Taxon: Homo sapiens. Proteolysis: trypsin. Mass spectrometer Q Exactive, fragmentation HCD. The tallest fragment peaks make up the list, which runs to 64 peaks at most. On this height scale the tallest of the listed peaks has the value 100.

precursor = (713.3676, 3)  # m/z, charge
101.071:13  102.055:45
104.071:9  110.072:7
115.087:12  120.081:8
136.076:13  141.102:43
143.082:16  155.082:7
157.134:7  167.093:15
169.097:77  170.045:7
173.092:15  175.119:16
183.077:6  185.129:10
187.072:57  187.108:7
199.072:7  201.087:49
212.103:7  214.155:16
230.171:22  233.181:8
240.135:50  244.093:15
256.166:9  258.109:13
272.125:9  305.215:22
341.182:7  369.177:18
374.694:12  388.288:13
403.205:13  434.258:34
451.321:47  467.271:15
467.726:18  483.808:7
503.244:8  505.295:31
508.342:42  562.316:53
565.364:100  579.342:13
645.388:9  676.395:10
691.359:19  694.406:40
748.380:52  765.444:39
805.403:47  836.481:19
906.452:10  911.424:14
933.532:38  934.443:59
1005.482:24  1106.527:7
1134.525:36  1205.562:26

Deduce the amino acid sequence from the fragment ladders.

The precursor ion (m/z 713.3676, charge 3+) has a neutral mass of 2137.081 Da.

Starting from water plus a proton (19.018), the y series reads from the C-terminus:
y1 451.321: +432.303 = K(+304.21)
y2 508.342: +57.021 = G
y3 565.364: +57.022 = G
y4 694.406: +129.042 = E
y5 765.444: +71.038 = A
y6 836.481: +71.037 = A
y7 933.532: +97.051 = P
Subtracting the last y ion from MH+: 1204.56 = a gap, left open

b series, reading in from the N-terminus, initial value a proton (1.007):
b1 434.258: +433.251 = E with the terminal +304.21
b2 505.295: +71.037 = A
b3 562.316: +57.021 = G
b4 691.359: +129.043 = E
b5 748.380: +57.021 = G
b6 805.403: +57.023 = G
b7 934.443: +129.040 = E
b8 1005.482: +71.039 = A
b9 1134.525: +129.043 = E
b10 1205.562: +71.037 = A

The peptide comes out as (+304.21)-EAGEGGEAEAPAAEGGK(+304.21), calculated mass 2137.078 Da.

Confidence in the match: confident, 99%
Annotation:
ion	m/z
Imm-E	102.055
int. AA-CO	115.087
int. AP-CO	141.102
int. AA	143.082
int. AP	169.097
int. EA-CO	173.092
int. EA-H2O	183.077
int. GE	187.072
int. EA	201.087
int. APA	240.135
int. GEG	244.093
int. AGE	258.109
int. AEA	272.125
whole tag	305.215
int. AEAP	369.177
b1+	434.258
y1+	451.321
y7++	467.271
b2+	505.295
y2+	508.342
b3+	562.316
y3+	565.364
y4-H2O+	676.395
b4+	691.359
y4+	694.406
b5+	748.380
y5+	765.444
b6+	805.403
y6+	836.481
a7+	906.452
y7+	933.532
b7+	934.443
b8+	1005.482
a9+	1106.527
b9+	1134.525
b10+	1205.562